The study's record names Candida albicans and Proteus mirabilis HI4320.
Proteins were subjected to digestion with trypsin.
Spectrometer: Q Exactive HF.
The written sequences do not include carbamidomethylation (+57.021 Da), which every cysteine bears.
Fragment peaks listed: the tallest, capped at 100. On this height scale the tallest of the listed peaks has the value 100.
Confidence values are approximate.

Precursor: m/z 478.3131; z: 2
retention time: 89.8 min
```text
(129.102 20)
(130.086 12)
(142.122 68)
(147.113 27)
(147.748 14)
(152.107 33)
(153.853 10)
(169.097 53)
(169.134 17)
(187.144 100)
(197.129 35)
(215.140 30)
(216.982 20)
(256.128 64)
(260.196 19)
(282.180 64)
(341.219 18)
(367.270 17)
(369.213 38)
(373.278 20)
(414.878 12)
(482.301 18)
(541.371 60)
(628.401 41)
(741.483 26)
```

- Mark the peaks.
  129.10 y1-H2O, 130.09 y1-NH3, 147.11 y1, 169.10 int PA, 187.14 a2, 197.13 b2-H2O, 215.14 b2, 256.13 int SPA, 260.20 y2, 282.18 int PAL, 369.21 int ISPA, 373.28 y3, 541.37 y5, 628.40 y6, 741.48 y7

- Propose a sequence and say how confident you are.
  LTISPALLK (confidence 99%)

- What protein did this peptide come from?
  Transaldolase (tal, B4F2V2, Proteus mirabilis), residues 242 to 250.

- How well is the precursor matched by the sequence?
  Calculation gives m/z 478.3130, hence an error of +0.3 ppm.

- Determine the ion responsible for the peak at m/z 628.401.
  m/z 628.401 corresponds to y6, i.e. the last 6 residues (SPALLK), charge 1+.

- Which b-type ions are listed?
  b2.